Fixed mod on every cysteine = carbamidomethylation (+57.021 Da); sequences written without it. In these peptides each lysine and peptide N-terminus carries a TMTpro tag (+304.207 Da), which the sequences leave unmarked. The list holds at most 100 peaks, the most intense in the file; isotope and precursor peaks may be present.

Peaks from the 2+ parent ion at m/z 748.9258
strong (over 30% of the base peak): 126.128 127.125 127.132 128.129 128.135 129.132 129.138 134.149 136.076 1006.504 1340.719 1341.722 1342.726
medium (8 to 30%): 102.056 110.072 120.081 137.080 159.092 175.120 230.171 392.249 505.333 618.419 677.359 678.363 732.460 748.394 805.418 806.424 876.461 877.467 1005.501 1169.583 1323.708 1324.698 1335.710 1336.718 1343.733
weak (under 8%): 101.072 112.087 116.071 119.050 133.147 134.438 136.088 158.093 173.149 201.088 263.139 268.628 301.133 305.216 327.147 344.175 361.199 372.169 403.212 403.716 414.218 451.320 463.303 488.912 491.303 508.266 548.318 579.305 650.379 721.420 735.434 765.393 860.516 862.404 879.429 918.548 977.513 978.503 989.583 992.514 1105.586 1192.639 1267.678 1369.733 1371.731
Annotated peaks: y1 = 175.12, y2 = 361.20, y3 = 508.27, y4 = 579.31, y5 = 765.39, y6 = 879.43, y7 = 992.51, b1 = 392.25, b2 = 505.33, b3 = 618.42, b4 = 732.46, b5 = 918.55, b6 = 989.58, y1-17 = 158.09, y2-17 = 344.18, y6-17 = 862.40, NWA internal = 372.17, INW internal = 414.22, immonium R-17 = 112.09, immonium F = 120.08, immonium W = 159.09, whole tag = 305.22, reporter = 126.13, reporter = 127.13, reporter = 127.13, reporter = 128.13, reporter = 128.14, reporter = 129.13, reporter = 129.14, reporter = 133.15, reporter = 134.15
Peptide: SIINWAFWR
Est. probability: 0.99
Also possible: none in contention
Modifications: only the fixed ones | Backbone bonds with an ion: 8 of 8 | Taxon: Mus musculus | Stretches of unproven order: none

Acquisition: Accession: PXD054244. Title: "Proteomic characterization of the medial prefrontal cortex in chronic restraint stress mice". Sample species: Mus musculus. Experimental condition: material: medial prefrontal cortex. Digested with trypsin. Recorded on Orbitrap Fusion Lumos.